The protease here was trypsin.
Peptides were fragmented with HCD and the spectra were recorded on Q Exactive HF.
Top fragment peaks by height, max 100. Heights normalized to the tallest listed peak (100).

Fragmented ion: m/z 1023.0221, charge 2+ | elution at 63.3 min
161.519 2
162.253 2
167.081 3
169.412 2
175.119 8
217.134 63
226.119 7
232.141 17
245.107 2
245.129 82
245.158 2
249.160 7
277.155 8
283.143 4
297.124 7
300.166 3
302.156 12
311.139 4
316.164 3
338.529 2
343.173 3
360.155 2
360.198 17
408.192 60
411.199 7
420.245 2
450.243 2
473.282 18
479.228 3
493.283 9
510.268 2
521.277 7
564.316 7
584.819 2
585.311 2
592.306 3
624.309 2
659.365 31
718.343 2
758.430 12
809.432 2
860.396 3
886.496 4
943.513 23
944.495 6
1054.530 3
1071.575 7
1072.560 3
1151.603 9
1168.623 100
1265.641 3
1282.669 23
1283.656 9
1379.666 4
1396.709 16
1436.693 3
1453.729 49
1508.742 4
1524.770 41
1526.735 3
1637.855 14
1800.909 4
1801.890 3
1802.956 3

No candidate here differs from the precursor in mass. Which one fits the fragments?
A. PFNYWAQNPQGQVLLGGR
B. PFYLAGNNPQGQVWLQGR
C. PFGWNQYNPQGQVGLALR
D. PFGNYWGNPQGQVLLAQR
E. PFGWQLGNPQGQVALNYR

It's B: PFYLAGNNPQGQVWLQGR.

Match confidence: very strong
Annotation: 1168.623: y10, 245.129: b2, 217.134: a2, 408.192: b3, 1453.729: y13, 1524.770: y14, 659.365: y5, 1282.669: y11, 943.513: y8, 473.282: y4, 360.198: y3, 232.141: y2, 1396.709: y12, 1637.855: y15, 758.430: y6, 1151.603: y10-NH3, 493.283: a4, 175.119: y1, 277.155: internal-YL, 1071.575: y9, 411.199: internal-PQGQ, 521.277: b4, 564.316: a5, 226.119: internal-PQ, 249.160: internal-YL-CO, 283.143: internal-PQG, 311.139: internal-FY, 886.496: y7, 1800.909: y16, 592.306: b5, 1436.693: y13-NH3, 343.173: y3-NH3, 1265.641: y11-NH3, 860.396: b8-NH3, 510.268: internal-PQGQV, 584.819: y10^2